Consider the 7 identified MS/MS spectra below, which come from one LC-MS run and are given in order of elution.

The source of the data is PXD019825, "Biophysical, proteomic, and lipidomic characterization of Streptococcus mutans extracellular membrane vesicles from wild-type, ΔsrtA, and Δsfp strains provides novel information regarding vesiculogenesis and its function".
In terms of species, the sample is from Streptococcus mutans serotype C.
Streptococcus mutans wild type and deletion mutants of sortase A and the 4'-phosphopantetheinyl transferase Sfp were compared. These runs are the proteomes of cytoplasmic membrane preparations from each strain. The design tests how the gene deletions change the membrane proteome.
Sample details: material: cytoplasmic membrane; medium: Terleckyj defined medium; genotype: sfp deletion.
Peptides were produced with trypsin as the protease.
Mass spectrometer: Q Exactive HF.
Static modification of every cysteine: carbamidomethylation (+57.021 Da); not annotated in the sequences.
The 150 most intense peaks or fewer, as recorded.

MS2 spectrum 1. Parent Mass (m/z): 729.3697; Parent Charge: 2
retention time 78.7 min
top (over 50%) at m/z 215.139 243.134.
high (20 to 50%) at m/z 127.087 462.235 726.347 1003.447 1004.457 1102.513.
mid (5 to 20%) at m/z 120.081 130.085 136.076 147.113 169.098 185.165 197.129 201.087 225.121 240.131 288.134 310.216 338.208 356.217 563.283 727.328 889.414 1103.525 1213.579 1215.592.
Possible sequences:
1) EIIVNYYTWEK: 99%
Annotated peaks: 147.113: y1 | 462.235: y3 | 563.283: y4 | 726.347: y5 | 889.414: y6 | 1003.447: y7 | 1102.513: y8 | 1215.592: y9 | 243.134: b2 | 356.217: b3 | 130.085: y1-NH3 | 225.121: b2-H2O | 338.208: b3-H2O | 215.139: a2 | 288.134: TW internal | 136.076: Y immonium | 1004.457: y7 iso1 | 1103.525: y8 iso1

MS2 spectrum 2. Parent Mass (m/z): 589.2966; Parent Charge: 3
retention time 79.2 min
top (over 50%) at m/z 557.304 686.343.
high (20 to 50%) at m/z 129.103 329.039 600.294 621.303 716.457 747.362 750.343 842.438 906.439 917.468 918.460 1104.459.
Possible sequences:
1) KADIGDFLGVEGEIM[Oxidation]R: 90%
Annotated peaks: 621.303: y5 | 750.343: y6 | 906.439: y8 | 600.294: b6 | 747.362: b7 | 917.468: b9 | 557.304: y5-CH4SO | 686.343: y6-CH4SO | 842.438: b8-H2O

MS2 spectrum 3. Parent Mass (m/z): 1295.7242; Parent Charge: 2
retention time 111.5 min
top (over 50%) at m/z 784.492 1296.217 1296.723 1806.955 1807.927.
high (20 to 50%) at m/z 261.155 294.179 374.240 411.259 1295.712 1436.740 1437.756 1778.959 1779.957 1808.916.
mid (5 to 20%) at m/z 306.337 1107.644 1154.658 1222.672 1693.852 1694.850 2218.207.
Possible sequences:
1) TNRPLLIIADDVDGEALPTLVLNK: 90%
Annotated peaks: 261.155: y2 | 374.240: y3 | 784.492: y7 | 1154.658: y11 | 1107.644: b10 | 1222.672: b11 | 1436.740: b13 | 1693.852: b16 | 1806.955: b17 | 1778.959: a17 | 1295.712: prec++ | 411.259: PTLV internal | 1296.217: prec++ iso1 | 1296.723: prec++ iso2 | 1694.850: b16 iso1 | 1779.957: a17 iso1

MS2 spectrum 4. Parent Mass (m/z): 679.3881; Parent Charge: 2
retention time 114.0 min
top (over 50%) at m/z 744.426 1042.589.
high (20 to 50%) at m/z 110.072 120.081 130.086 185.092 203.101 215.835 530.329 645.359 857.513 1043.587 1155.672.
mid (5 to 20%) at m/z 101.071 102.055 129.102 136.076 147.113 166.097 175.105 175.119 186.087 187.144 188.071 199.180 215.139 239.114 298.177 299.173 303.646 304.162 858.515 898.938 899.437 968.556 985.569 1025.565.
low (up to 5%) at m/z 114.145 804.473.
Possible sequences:
1) TTIGQLVDLLER: 99%
Annotated peaks: 175.119: y1 | 304.162: y2 | 530.329: y4 | 645.359: y5 | 744.426: y6 | 857.513: y7 | 985.569: y8 | 1042.589: y9 | 1155.672: y10 | 203.101: b2 | 968.556: y8-NH3 | 1025.565: y9-NH3 | 185.092: b2-H2O | 298.177: b3-H2O | 175.105: a2 | 186.087: GQ internal | 187.144: TI-CO internal | 215.139: TI internal | 299.173: IGQ internal | 101.071: Q immonium | 102.055: E immonium | 858.515: y7 iso1 | 1043.587: y9 iso1

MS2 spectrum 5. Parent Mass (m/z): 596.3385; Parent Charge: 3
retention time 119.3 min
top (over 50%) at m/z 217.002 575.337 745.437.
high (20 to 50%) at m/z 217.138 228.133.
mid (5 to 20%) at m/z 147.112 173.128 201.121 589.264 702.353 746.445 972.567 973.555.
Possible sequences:
1) MLETNLLNLGILDTVK: 90%
Annotated peaks: 147.112: y1 | 575.337: y5 | 745.437: y7 | 972.567: y9 | 589.264: b5 | 702.353: b6 | 217.138: a2 | 173.128: TV-CO internal | 201.121: TV internal | 228.133: NL internal | 746.445: y7 iso1

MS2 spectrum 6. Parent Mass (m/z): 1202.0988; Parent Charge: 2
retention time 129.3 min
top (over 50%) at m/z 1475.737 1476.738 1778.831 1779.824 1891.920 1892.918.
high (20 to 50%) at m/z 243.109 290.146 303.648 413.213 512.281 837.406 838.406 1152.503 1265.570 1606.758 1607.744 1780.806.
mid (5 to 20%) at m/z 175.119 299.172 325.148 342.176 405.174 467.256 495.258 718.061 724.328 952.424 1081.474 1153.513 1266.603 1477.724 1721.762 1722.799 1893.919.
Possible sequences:
1) AVQNVLGDMPIIAEDLGYVDDR: 99%
Annotated peaks: 175.119: y1 | 290.146: y2 | 405.174: y3 | 724.328: y6 | 837.406: y7 | 952.424: y8 | 1081.474: y9 | 1152.503: y10 | 1475.737: y13 | 1606.758: y14 | 1778.831: y16 | 1891.920: y17 | 299.172: b3 | 413.213: b4 | 512.281: b5 | 495.258: b5-NH3 | 243.109: QN internal | 342.176: VQN internal | 838.406: y7 iso1 | 1153.513: y10 iso1 | 1476.738: y13 iso1 | 1779.824: y16 iso1 | 1892.918: y17 iso1 | 1893.919: y17 iso2

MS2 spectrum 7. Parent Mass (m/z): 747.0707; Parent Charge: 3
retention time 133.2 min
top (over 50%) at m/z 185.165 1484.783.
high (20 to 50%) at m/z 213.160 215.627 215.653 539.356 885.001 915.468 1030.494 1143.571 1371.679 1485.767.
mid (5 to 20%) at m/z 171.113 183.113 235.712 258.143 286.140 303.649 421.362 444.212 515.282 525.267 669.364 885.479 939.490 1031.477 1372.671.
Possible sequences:
1) IVSGIDAVLDILDFEQHVQK: 90%
Annotated peaks: 915.468: y7 | 1030.494: y8 | 1143.571: y9 | 1371.679: y11 | 1484.783: y12 | 213.160: b2 | 258.143: y2-NH3 | 185.165: a2 | 171.113: GI internal | 286.140: GID internal